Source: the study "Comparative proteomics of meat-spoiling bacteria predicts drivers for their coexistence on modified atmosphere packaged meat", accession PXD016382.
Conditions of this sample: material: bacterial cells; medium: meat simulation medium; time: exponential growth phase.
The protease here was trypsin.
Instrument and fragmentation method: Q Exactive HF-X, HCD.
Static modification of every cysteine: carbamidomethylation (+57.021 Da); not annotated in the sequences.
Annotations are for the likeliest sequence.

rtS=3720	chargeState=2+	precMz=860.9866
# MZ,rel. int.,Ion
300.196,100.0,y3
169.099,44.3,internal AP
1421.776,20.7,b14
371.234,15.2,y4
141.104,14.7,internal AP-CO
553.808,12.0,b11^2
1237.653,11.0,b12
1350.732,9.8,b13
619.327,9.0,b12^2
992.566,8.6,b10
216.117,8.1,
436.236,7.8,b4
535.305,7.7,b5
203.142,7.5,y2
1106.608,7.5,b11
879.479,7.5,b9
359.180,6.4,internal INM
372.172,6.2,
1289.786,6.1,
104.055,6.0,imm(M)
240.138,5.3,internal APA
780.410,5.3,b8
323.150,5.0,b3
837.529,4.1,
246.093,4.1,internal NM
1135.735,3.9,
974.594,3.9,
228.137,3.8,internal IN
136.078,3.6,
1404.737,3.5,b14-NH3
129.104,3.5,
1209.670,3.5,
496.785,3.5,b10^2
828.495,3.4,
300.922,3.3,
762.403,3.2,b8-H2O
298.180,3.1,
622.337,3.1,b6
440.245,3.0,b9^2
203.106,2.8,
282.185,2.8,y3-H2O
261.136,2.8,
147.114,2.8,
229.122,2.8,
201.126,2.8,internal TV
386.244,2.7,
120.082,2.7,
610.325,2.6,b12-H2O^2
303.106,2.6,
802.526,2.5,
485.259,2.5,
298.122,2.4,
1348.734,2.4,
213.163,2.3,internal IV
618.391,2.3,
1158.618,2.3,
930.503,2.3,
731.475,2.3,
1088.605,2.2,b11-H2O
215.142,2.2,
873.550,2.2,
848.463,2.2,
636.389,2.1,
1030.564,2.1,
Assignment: ANHIVSGTVINMLAPAL (confidence 99%)
Calculated mass: 1719.9342 Da
Bonds covered: 12 of 16
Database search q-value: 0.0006
Measured neutral mass: 1719.959 Da
Specificity: one end was not made by the enzyme
Order taken from the database: A1-H3, G7-T8, A16-L17